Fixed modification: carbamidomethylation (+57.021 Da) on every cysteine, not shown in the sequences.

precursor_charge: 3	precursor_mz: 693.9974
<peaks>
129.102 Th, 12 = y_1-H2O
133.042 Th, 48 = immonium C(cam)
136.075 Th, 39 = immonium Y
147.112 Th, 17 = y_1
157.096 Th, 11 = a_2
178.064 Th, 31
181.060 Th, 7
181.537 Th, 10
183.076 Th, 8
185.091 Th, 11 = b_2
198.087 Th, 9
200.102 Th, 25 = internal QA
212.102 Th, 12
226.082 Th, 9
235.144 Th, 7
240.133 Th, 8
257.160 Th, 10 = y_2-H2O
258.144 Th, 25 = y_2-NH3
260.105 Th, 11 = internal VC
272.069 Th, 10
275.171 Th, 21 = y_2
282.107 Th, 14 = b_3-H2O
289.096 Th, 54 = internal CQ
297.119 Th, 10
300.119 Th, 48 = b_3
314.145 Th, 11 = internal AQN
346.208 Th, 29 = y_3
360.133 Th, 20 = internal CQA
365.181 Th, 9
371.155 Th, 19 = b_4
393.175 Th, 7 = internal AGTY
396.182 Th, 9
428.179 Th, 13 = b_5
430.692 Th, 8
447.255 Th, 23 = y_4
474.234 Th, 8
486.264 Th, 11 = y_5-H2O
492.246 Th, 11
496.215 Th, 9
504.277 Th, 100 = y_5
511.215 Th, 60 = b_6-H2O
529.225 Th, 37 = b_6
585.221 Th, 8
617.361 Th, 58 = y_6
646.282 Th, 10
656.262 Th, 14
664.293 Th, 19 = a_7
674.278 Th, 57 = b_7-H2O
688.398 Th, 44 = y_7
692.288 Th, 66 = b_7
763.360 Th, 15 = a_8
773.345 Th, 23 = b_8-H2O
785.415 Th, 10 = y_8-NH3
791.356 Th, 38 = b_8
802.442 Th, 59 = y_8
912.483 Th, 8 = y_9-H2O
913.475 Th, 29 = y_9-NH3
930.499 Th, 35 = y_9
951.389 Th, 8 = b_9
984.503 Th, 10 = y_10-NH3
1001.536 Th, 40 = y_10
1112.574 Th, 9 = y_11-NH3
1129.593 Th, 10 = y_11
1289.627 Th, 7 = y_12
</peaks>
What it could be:
1. PSDAGTYVCQAQNALGTAQK - confident, 99%
Modified residues: only the fixed ones
Chemical formula: C86H138N26O32S
Monoisotopic mass: 2078.9691 Da
Intensity explained: 86%
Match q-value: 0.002
Protein: Basement membrane-specific heparan sulfate proteoglycan core protein (Hspg2, Q05793)
Observed mass: 2078.970 Da

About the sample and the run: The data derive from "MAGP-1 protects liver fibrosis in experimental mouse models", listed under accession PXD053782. The sample material stems from Mus musculus. Recorded for this sample: material: liver extracellular matrix scaffold; genotype: wild type (Mfap2+/+ littermate); treatment: carbon tetrachloride (CCl4) injection; time: 8 weeks of CCl4; extract: decellularized insoluble matrix, in-solution digest. Protease for the digest: trypsin. Spectra were recorded on LTQ Orbitrap Elite using HCD fragmentation.